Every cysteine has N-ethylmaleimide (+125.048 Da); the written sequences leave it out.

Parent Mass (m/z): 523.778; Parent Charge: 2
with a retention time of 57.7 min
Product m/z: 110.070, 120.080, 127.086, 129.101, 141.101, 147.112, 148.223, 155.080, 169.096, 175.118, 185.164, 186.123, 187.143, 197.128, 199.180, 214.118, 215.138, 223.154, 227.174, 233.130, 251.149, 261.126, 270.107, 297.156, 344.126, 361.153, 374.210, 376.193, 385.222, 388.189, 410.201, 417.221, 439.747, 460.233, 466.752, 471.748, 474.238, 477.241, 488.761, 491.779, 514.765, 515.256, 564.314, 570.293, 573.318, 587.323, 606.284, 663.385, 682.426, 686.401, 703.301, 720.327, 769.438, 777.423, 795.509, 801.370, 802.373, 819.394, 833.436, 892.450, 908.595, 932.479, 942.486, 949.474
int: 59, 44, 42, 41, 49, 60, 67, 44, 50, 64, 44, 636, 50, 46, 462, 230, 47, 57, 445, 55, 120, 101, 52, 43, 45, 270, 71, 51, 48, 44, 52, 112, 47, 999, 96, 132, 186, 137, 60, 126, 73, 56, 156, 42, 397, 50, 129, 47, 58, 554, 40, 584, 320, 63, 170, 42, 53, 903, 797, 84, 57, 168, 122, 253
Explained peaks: 175.118 [y1], 186.123 [a2], 199.180 [internal LL-CO], 214.118 [b2], 227.174 [internal LL], 233.130 [internal M(ox)L-CO], 261.126 [internal M(ox)L], 297.156 [b3-CH4SO], 344.126 [b3-NH3], 361.153 [b3], 374.210 [internal M(ox)LL], 385.222 [y7-CH4SO++], 417.221 [y7++], 460.233 [y4], 466.752 [y8++], 474.238 [b4], 491.779 [parent-CH4SO++], 570.293 [b5-NH3], 573.318 [y5], 587.323 [b5], 686.401 [y6], 769.438 [y7-CH4SO], 833.436 [y7]
Top candidate: NVM(ox)LLPMGR
Match confidence: high, 99%
Calculated mass: 1045.5413 Da
Bond coverage: 6 of 8
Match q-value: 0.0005
Neutral mass: 1045.541 Da

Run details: The study's record names Yarrowia lipolytica and Rhodotorula toruloides. The sample: strain: IFO0880; material: cells; method: label-free data-dependent acquisition, Orbitrap Fusion Lumos. Proteins were subjected to digestion with trypsin. Tandem mass spectra were obtained by HCD.